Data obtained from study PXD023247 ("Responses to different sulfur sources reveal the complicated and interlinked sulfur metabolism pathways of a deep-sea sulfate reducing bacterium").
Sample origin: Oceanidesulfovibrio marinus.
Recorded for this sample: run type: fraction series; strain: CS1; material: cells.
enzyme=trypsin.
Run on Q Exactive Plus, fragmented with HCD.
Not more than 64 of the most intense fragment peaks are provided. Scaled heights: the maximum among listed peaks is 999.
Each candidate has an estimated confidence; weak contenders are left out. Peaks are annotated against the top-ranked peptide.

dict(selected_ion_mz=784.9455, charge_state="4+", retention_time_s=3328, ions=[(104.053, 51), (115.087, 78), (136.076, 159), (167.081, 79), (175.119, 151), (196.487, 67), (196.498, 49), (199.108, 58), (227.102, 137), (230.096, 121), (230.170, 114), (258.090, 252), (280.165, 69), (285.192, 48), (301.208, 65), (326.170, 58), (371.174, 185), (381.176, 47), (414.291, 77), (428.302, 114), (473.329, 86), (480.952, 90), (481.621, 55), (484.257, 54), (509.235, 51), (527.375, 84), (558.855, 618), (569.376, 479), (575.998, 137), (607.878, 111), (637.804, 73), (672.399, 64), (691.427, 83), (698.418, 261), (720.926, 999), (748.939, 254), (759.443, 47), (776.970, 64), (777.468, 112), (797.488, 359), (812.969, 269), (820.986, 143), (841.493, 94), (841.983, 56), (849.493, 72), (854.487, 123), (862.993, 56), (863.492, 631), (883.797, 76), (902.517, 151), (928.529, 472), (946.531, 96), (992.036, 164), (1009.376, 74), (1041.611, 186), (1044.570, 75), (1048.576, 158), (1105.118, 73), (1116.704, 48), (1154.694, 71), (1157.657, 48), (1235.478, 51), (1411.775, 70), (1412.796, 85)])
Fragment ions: b12++ 863.492 | b6++ 558.855 | y5 569.376 | y8 928.529 | y7 797.488 | b11++ 812.969 | y6 698.418 | b10++ 748.939 | int. PC(+57.02) 258.090 | y9 1041.611 | int. PC(+57.02)L 371.174 | b14++ 992.036 | b15++ 1048.576 | y1 175.119 | int. EP 227.102 | b12-H2O++ 854.487 | int. PC(+57.02)-CO 230.096 | intact tag 230.170 | b9++ 691.427 | b16++ 1105.118 | y10 1154.694 | y12 1411.775 | int. VEP 326.170 | int. TP 199.108 | int. PC(+57.02)LI 484.257 | int. PPADQ 509.235 | imm. M 104.053 | y5++ 285.192 | b6 1116.704 | b5 759.443 | int. PPAD 381.176
Best match: (+229.16)-SISLEK(+229.16)PPADQTPC(+57.02)LIMVEPLLAR (confident, 99%)
Modifications: a TMT 6/10/11-plex tag on the N-terminus, a TMT 6/10/11-plex tag on K6 and carbamidomethylation on C14
Formula: C134[13C]8H240N32[15N]2O40S2
Precursor mass error: +2.8 ppm
Cleavages seen: 13 of 23
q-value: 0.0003
Source protein: histidine kinase (DQK91_14225, A0A6P1ZHX9)
Location: 372-395
Species: Oceanidesulfovibrio marinus
Stretches of unproven order: S1-E5, P7-A9, P13-C14, P20-A23